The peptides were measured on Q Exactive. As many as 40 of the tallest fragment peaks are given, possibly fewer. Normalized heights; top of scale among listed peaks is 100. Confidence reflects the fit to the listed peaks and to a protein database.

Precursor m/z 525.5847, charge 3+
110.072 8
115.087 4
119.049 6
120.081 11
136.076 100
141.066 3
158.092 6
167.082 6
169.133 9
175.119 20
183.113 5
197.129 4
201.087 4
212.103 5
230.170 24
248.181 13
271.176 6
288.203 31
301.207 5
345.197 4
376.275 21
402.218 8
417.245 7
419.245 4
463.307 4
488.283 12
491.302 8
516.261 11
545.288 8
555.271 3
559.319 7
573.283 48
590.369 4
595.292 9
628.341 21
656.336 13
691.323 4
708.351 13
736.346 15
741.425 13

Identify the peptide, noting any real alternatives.
(tmt)-DGNGYIS(ph)AAELR
Chance of being right: 99%

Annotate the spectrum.
* 136.076 = imm Y
* 573.283 = b4+
* 288.203 = y2+
* 230.170 = whole tag
* 628.341 = y6-H3PO4+
* 175.119 = y1+
* 736.346 = b5+
* 708.351 = a5+
* 741.425 = y7-H3PO4+
* 488.283 = y4+
* 516.261 = b3+
* 402.218 = b2+
* 545.288 = a4+
* 417.245 = y3+
* 559.319 = y5+
* 158.092 = y1-NH3+
* 271.176 = y2-NH3+
* 201.087 = int AE
* 345.197 = b1+
* 555.271 = b4-H2O+

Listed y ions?
y1, y2, y3, y4 and y5.